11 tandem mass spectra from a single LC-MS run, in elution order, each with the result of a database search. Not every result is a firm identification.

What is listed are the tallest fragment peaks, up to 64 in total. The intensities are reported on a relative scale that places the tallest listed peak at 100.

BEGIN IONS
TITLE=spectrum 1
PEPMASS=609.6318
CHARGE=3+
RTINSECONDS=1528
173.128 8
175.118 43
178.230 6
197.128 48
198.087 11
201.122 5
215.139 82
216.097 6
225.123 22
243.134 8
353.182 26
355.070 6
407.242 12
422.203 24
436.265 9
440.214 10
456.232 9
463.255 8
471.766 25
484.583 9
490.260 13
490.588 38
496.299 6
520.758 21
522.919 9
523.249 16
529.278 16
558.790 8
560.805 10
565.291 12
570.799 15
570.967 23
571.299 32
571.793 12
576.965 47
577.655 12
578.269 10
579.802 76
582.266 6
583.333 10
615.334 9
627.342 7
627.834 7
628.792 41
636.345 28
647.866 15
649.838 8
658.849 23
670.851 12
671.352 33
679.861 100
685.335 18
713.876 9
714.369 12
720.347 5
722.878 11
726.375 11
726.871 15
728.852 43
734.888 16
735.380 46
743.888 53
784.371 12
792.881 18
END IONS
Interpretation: EIQSITDES[+79.9663]RGSIRR
Certainty: toss-up, 50%
Other contenders: EIQSITDESRGS[+79.9663]IRR [toss-up, 50%]
The doubt is over which residue is modified.
Peaks accounted for (top candidate): 173.128 is internal SI-CO, 175.118 is y1, 198.087 is internal QS-H2O, 201.122 is internal SI, 215.139 is a2, 216.097 is internal QS, 225.123 is b2-H2O, 243.134 is b2, 353.182 is b3-H2O, 407.242 is y7-H3PO4++, 440.214 is b4-H2O, 456.232 is y7++, 471.766 is y8-H3PO4++, 520.758 is y8++, 529.278 is y9-H3PO4++, 576.965 is precursor-H3PO4+++, 578.269 is y9++, 579.802 is y10-H3PO4++, 628.792 is y10++, 636.345 is y11-H3PO4++, 679.861 is y12-H3PO4++, 685.335 is y11++, 720.347 is y12-NH3++, 728.852 is y12++, 743.888 is y13-H3PO4++, 784.371 is y13-NH3++, 792.881 is y13++

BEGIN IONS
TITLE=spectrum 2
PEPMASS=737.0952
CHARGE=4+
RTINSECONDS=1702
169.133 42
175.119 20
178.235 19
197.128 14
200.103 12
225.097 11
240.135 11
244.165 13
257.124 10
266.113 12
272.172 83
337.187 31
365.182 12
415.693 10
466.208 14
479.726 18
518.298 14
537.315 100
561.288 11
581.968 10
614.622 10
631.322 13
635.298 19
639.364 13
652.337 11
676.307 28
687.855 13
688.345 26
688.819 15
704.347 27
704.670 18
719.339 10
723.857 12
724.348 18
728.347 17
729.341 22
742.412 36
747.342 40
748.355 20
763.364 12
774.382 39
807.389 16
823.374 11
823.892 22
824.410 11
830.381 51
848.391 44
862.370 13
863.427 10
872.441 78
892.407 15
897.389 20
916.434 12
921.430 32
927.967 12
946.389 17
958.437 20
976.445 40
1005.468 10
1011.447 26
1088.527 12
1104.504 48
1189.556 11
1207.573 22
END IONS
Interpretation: [-17.0265]-QGPVSHSATQQPVTADKQQSHDPVS[+79.9663]PR
Certainty: near certain, 99%
Order not fixed by the main ion series: Q1-P3, S5-S7, P12-V13, T14-D22, P23-S25
Peaks accounted for: 169.133 is internal PV-CO, 175.119 is y1, 197.128 is internal PV, 225.097 is internal SH, 257.124 is internal QQ, 266.113 is b3, 272.172 is y2, 337.187 is a4, 365.182 is b4, 415.693 is b9-H2O++, 479.726 is b10-H2O++, 537.315 is y5-H3PO4, 614.622 is y16+++, 635.298 is y5, 652.337 is y6-H3PO4, 676.307 is b7, 688.345 is y12-H3PO4++, 723.857 is y13-H3PO4++, 728.347 is b15-NH3++, 747.342 is b8, 774.382 is y14-H3PO4++, 823.374 is y14++, 830.381 is b9-H2O, 848.391 is b9, 872.441 is y16-H3PO4++, 921.430 is y16++, 958.437 is b10-H2O, 976.445 is b10, 1104.504 is b11

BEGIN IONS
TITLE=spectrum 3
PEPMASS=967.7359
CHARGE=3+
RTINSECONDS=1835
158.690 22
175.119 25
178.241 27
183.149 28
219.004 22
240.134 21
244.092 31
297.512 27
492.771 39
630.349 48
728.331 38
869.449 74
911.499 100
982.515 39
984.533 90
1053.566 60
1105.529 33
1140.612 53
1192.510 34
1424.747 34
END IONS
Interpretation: no confident match

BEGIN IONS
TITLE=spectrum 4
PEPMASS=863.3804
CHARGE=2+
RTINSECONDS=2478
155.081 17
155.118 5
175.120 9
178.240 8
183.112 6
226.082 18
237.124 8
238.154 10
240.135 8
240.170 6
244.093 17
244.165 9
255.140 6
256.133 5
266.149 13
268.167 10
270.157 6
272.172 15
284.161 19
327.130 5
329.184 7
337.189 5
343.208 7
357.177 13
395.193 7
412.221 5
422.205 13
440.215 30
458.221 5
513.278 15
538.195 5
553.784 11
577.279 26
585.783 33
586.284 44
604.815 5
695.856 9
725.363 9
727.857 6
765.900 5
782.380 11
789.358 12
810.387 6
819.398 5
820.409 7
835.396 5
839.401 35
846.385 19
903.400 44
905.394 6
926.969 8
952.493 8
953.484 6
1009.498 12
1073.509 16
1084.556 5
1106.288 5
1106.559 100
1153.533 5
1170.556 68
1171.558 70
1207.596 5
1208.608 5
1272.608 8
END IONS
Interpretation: SSS[+79.9663]LTPGLGGPDSM[+15.9949]APR
Certainty: toss-up, 40%
Other contenders: SS[+79.9663]SLTPGLGGPDSM[+15.9949]APR [long shot, 20%]; S[+79.9663]SSLTPGLGGPDSM[+15.9949]APR [long shot, 20%]; SSSLT[+79.9663]PGLGGPDSM[+15.9949]APR [long shot, 15%]
The doubt is over which residue is modified.
Peaks accounted for (top candidate): 175.120 is y1, 244.093 is b3-H3PO4, 268.167 is internal PGL, 272.172 is y2, 327.130 is internal GGPD, 343.208 is y3, 357.177 is b4-H3PO4, 458.221 is b5-H3PO4, 513.278 is y5-CH4SO, 538.195 is b5-H2O, 553.784 is y12-CH4SO++, 577.279 is y5, 585.783 is y12++, 586.284 is y12++ iso1, 725.363 is y7-CH4SO, 782.380 is y8-CH4SO, 789.358 is y7, 839.401 is y9-CH4SO, 846.385 is y8, 903.400 is y9, 952.493 is y10-CH4SO, 1073.509 is y11, 1106.559 is y12-CH4SO, 1153.533 is y12-NH3, 1170.556 is y12, 1171.558 is y12 iso1

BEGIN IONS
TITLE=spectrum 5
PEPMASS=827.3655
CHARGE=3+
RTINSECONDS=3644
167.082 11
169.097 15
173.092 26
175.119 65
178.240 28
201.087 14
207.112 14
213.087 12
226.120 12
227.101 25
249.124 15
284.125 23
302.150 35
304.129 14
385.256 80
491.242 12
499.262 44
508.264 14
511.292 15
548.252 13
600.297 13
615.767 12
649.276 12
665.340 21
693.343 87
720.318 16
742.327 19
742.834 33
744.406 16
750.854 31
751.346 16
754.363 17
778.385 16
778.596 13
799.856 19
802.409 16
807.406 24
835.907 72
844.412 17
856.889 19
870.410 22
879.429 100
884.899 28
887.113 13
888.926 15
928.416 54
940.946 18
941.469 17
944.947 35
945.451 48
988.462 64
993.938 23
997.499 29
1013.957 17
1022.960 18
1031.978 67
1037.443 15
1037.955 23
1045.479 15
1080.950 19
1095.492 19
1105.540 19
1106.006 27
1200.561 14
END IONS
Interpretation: ATFSSMSGLDSVSDSGEGRGS[+79.9663]PLR
Certainty: very likely, 90%
Other contenders: ATFSSMSGLDSVSDS[+79.9663]GEGRGSPLR [long shot, 5%]
The doubt is over which residue is modified.
Order not fixed by the main ion series: A1-T2, G8-L9, S11-V12, S13-D14, S15-S21, P22-L23
Peaks accounted for (top candidate): 173.092 is b2, 175.119 is y1, 249.124 is internal TF, 302.150 is b3-H2O, 385.256 is y3, 499.262 is y10-H3PO4++, 511.292 is y5-H3PO4, 548.252 is y10++, 600.297 is y12-H3PO4++, 649.276 is y12++, 693.343 is y14-H3PO4++, 742.327 is y14++, 742.834 is y14++ iso1, 750.854 is y15-H3PO4++, 799.856 is y15++, 807.406 is y16-H3PO4++, 835.907 is y17-H3PO4++, 879.429 is y18-H3PO4++, 884.899 is y17++, 928.416 is y18++, 944.947 is y19-H3PO4++, 945.451 is y19-H3PO4++ iso1, 988.462 is y20-H3PO4++, 993.938 is y19++, 997.499 is y10-H3PO4, 1031.978 is y21-H3PO4++, 1037.443 is y20++, 1080.950 is y21++, 1095.492 is y10

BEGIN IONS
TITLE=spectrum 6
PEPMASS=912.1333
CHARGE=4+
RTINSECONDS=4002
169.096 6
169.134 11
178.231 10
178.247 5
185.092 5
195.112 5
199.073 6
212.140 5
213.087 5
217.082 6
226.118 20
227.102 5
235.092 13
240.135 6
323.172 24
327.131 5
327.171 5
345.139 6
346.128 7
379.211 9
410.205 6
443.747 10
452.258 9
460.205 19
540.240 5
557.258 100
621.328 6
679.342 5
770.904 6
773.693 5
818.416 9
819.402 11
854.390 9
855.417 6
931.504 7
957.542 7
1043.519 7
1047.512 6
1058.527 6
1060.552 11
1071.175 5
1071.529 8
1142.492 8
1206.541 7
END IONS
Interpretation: no peptide assigned

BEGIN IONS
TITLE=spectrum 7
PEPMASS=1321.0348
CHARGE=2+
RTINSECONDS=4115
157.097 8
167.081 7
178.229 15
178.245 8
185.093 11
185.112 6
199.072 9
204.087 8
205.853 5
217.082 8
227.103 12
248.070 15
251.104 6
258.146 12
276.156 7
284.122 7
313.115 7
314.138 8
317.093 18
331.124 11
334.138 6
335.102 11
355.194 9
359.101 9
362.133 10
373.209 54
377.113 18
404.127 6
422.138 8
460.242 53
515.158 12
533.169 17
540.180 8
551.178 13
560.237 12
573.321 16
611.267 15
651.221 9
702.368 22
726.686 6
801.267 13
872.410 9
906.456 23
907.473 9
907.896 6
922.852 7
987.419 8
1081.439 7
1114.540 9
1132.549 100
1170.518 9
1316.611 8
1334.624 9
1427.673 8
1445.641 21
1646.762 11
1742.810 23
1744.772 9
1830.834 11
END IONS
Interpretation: SSC[+57.0215]SEYSPSIES[+79.9663]DPEGFEISPEK
Certainty: very likely, 95%
Order not fixed by the main ion series: S1-C3, Y6-S7, P8-D13, P14-E15, G16-F17, E22-K23
Peaks accounted for: 157.097 is internal SP-CO, 167.081 is internal SP-H2O, 185.093 is internal SP, 199.072 is internal SE-H2O, 217.082 is internal SE, 227.103 is internal PE, 248.070 is internal SC[+57.0215], 251.104 is internal YS, 258.146 is y2-H2O, 276.156 is y2, 284.122 is internal PEG, 317.093 is b3-H2O, 334.138 is internal EGF, 335.102 is b3, 355.194 is y3-H2O, 359.101 is internal C[+57.0215]SE-H2O, 373.209 is y3, 377.113 is internal C[+57.0215]SE, 404.127 is b4-H2O, 422.138 is b4, 460.242 is y4, 533.169 is b5-H2O, 540.180 is internal C[+57.0215]SEY, 551.178 is b5, 560.237 is internal PEGFE, 573.321 is y5, 702.368 is y6, 801.267 is b7, 906.456 is y8, 1114.540 is y10-H2O, 1132.549 is y10, 1316.611 is y12-H3PO4, 1445.641 is y13-H3PO4, 1742.810 is y16-H3PO4

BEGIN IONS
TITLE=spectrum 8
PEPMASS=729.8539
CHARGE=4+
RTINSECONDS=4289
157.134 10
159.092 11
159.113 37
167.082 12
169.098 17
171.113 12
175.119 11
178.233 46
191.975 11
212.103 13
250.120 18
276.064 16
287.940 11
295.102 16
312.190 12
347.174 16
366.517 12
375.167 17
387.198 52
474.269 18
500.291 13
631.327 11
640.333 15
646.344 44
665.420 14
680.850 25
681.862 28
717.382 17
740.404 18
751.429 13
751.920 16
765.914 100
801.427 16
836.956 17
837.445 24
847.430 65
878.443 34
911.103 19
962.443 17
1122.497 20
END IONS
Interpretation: S[+79.9663]VPGGKQYSMEAAPAAPFRPSQGFLSR
Certainty: toss-up, 55%
Other contenders: SVPGGKQY[+79.9663]SMEAAPAAPFRPSQGFLSR [long shot, 25%]; SVPGGKQYS[+79.9663]MEAAPAAPFRPSQGFLSR [long shot, 10%]
The doubt is over which residue is modified.
Peaks accounted for (top candidate): 169.098 is b2-H3PO4, 175.119 is y1, 212.103 is internal PGG, 387.198 is internal AAPF, 646.344 is y11++, 681.862 is y12++, 717.382 is y13++, 765.914 is y14++, 801.427 is y15++, 836.956 is y16++

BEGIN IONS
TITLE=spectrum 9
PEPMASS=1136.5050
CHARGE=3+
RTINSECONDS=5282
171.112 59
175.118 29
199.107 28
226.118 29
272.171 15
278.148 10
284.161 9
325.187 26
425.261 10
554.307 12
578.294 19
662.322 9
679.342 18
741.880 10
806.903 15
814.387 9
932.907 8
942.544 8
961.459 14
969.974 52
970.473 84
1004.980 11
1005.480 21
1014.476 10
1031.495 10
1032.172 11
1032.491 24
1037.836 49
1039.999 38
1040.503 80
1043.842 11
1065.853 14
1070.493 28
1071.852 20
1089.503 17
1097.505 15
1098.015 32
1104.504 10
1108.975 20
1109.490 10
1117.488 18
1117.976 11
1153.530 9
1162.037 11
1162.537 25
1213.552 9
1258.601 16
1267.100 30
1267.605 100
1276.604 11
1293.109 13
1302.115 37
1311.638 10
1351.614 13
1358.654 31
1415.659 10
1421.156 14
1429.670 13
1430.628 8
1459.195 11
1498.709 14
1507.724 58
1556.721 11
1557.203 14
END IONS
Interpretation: TPPSNLS[+79.9663]PIEDAS[+79.9663]PTEELRQAAEMEELHR
Certainty: likely, 70%
Other contenders: TPPS[+79.9663]NLSPIEDAS[+79.9663]PTEELRQAAEMEELHR [long shot, 15%]
The doubt is over which residue is modified.
Peaks accounted for (top candidate): 171.112 is a2, 175.118 is y1, 199.107 is b2, 278.148 is b3-H2O, 425.261 is y3, 554.307 is y4, 679.342 is b7-H3PO4, 741.880 is y12++, 814.387 is y6, 961.459 is y16-NH3++, 969.974 is y16++, 970.473 is y16++ iso1, 1014.476 is y8, 1039.999 is y18-H3PO4++, 1040.503 is y18-H3PO4++ iso1, 1097.505 is y19-H3PO4++, 1098.015 is y19-H3PO4++ iso1, 1162.037 is y20-H3PO4++, 1162.537 is y20-H3PO4++ iso1, 1213.552 is y10, 1267.100 is y22-H3PO4++

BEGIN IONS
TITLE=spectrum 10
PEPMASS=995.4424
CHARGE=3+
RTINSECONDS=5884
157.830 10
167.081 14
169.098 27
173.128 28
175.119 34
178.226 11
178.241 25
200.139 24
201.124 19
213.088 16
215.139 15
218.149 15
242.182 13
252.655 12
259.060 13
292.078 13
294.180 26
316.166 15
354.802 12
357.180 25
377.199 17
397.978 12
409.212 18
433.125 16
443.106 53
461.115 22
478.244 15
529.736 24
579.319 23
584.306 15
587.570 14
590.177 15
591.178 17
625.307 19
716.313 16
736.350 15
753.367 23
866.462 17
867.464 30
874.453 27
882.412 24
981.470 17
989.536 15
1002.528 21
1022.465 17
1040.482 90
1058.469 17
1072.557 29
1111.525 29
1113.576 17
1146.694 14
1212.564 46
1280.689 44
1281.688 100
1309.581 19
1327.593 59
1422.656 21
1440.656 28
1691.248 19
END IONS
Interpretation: [-17.0265]-QVGVDC[+57.0215]QQC[+57.0215]MLEILDTAGTEQFTAMR
Certainty: very likely, 90%
Order not fixed by the main ion series: Q1-V4, D5-I13, G18-T19, A24-M25
Peaks accounted for: 175.119 is y1, 377.199 is y3, 478.244 is y4, 625.307 is y5, 736.350 is y6-NH3, 753.367 is y6, 882.412 is y7, 1022.465 is y9-H2O, 1040.482 is y9, 1111.525 is y10, 1212.564 is y11, 1309.581 is y22++, 1327.593 is y12, 1422.656 is y13-H2O, 1440.656 is y13

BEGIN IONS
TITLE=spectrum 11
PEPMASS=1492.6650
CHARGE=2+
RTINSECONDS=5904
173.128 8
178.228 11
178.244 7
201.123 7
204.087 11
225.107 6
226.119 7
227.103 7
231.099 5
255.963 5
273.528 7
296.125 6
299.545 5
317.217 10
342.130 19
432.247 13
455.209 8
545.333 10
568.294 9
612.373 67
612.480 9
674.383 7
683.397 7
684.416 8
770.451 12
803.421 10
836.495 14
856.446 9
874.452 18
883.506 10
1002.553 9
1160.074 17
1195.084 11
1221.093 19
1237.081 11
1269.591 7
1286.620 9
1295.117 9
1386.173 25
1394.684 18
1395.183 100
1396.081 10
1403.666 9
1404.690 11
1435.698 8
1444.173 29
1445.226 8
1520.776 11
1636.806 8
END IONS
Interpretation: SLMS[+79.9663]S[+79.9663]PEDLTKDFEELKAEEIDVAK
Certainty: toss-up, 40%
Other contenders: S[+79.9663]LMSS[+79.9663]PEDLTKDFEELKAEEIDVAK [long shot, 35%]; S[+79.9663]LMS[+79.9663]SPEDLTKDFEELKAEEIDVAK [long shot, 10%]
The doubt is over which residue is modified.
Peaks accounted for (top candidate): 173.128 is a2, 201.123 is b2, 317.217 is y3, 432.247 is y4, 545.333 is y5, 674.383 is y6, 803.421 is y7, 856.446 is y8-H2O, 874.452 is y8, 1002.553 is y9, 1160.074 is y20++, 1520.776 is y13

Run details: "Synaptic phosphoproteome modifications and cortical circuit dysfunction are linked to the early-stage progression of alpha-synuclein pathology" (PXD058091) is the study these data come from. The material is from Mus musculus. Cortex homogenized in ammonium bicarbonate with inhibitors, acetone precipitated, reduced/alkylated (iodoethanol), barocycler trypsin digestion, C18 desalting, PolyMAC phosphopeptide enrichment; nanoLC C18 160-min gradient, Orbitrap Fusion Lumos DDA HCD. Experimental condition: strain: C57; material: sensorimotor cortex homogenate; treatment: monomeric alpha-synuclein (control); time: 3 months post-injection; extract: phosphopeptide enrichment (PolyMAC). Proteins were proteolysed with trypsin. MS instrument: Orbitrap Fusion Lumos | fragmentation: HCD.